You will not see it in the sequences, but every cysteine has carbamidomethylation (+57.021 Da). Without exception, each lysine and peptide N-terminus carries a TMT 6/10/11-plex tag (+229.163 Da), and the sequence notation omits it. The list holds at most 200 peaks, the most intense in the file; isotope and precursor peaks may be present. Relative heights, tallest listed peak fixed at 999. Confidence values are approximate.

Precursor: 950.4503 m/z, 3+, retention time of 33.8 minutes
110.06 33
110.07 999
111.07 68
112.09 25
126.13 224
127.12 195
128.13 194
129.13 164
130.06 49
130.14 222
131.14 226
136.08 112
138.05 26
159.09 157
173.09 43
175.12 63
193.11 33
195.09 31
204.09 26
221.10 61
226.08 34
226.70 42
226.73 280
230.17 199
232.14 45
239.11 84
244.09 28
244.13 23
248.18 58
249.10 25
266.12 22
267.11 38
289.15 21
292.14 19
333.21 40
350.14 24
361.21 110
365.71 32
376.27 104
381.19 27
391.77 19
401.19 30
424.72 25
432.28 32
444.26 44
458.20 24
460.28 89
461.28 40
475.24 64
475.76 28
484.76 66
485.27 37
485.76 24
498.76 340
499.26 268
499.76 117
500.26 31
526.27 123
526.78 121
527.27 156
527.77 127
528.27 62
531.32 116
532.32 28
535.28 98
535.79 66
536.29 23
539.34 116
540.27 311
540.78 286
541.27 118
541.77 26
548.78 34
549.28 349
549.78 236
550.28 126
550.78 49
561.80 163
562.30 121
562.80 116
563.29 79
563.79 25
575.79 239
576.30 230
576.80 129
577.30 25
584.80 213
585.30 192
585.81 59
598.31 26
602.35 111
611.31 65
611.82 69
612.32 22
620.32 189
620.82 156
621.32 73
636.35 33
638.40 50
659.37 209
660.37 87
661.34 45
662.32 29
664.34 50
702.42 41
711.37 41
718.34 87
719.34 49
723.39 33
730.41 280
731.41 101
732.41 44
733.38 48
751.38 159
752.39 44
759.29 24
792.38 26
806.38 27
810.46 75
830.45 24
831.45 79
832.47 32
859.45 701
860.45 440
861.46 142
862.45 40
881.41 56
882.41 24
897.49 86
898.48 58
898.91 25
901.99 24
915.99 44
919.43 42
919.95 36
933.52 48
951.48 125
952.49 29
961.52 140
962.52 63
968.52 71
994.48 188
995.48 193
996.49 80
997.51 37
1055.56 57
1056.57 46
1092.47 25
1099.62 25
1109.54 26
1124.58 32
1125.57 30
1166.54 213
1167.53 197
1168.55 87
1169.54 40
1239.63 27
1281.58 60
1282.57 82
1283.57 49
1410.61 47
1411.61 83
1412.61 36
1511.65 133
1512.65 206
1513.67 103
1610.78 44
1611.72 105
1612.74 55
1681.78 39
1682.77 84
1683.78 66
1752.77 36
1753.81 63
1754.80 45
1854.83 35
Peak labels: 175.12 [y1+], 232.14 [y2+], 475.24 [y4+], 718.34 [y6+], 881.41 [y7+], 994.48 [y8+], 1166.54 [y10+], 1281.58 [y11+], 1410.61 [y12+], 1511.65 [y13+], 1681.78 [y15+], 1752.77 [y16+], 361.21 [b1+], 460.28 [b2+], 531.32 [b3+], 602.35 [b4+], 659.37 [b5+], 730.41 [b6+], 859.45 [b7+], 498.76 [b8++], 549.28 [b9++], 584.80 [b10++], 1239.63 [b11+], 620.32 [b11++], 401.19 [y3-NH3+], 458.20 [y4-NH3+], 1092.47 [y9-NH3+], 540.27 [b9-H2O++], 575.79 [b10-H2O++], 611.31 [b11-H2O++], 711.37 [b13-H2O++], 919.43 [b17-H2O++], 333.21 [a1+], 432.28 [a2+], 702.42 [a6+], 831.45 [a7+], 173.09 [internal TA], 221.10 [internal HT-H2O], 239.11 [internal HT], 244.13 [internal TAA], 249.10 [internal EH-H2O], 267.11 [internal EH], 381.19 [internal HTAA], 110.07 [immonium H], 112.09 [immonium R-NH3], 136.08 [immonium Y], 159.09 [immonium W], 230.17 [whole tag], 126.13 [reporter ion], 127.12 [reporter ion], 128.13 [reporter ion], 129.13 [reporter ion], 130.14 [reporter ion], 131.14 [reporter ion], 111.07 [immonium H M+1], 461.28 [b2+ M+1], 499.26 [b8++ M+1], 499.76 [b8++ M+2], 500.26 [b8++ M+3], 532.32 [b3+ M+1], 540.78 [b9-H2O++ M+1], 541.27 [b9-H2O++ M+2], 541.77 [b9-H2O++ M+3], 549.78 [b9++ M+1], 550.28 [b9++ M+2], 550.78 [b9++ M+3], 576.30 [b10-H2O++ M+1], 576.80 [b10-H2O++ M+2], 577.30 [b10-H2O++ M+3], 585.30 [b10++ M+1], 585.81 [b10++ M+2], 611.82 [b11-H2O++ M+1], 612.32 [b11-H2O++ M+2], 620.82 [b11++ M+1], 621.32 [b11++ M+2], 660.37 [b5+ M+1], 719.34 [y6+ M+1], 731.41 [b6+ M+1], 732.41 [b6+ M+2], 860.45 [b7+ M+1], 861.46 [b7+ M+2], 862.45 [b7+ M+3], 882.41 [y7+ M+1], 919.95 [b17-H2O++ M+1], 995.48 [y8+ M+1], 996.49 [y8+ M+2], 997.51 [y8+ M+3], 1167.53 [y10+ M+1], 1168.55 [y10+ M+2], 1169.54 [y10+ M+3], 1282.57 [y11+ M+1], 1283.57 [y11+ M+2], 1512.65 [y13+ M+1]
Likeliest peptide: MVAAGAEHTAAVTEDGDLYGWGWGR - 0.99
Modified residues: only the fixed ones
Elemental formula: C123[13C]4H186N33[15N]O39S
Theoretical neutral mass: 2848.3442 Da
Error: -5.3 ppm
Intensity explained: 71%
Protein: Ultraviolet-B receptor UVR8 (UVR8, Q9FN03)
Residues: 176-200

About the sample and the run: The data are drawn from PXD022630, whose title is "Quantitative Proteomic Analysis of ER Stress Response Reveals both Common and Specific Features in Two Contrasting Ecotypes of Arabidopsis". Species sampled: Arabidopsis thaliana. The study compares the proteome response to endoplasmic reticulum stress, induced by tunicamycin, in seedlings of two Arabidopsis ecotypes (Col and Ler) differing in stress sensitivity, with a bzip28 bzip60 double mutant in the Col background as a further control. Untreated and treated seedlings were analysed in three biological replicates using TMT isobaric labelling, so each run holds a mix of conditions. The protein sample was treated with trypsin for digestion. Acquired on Q Exactive with HCD.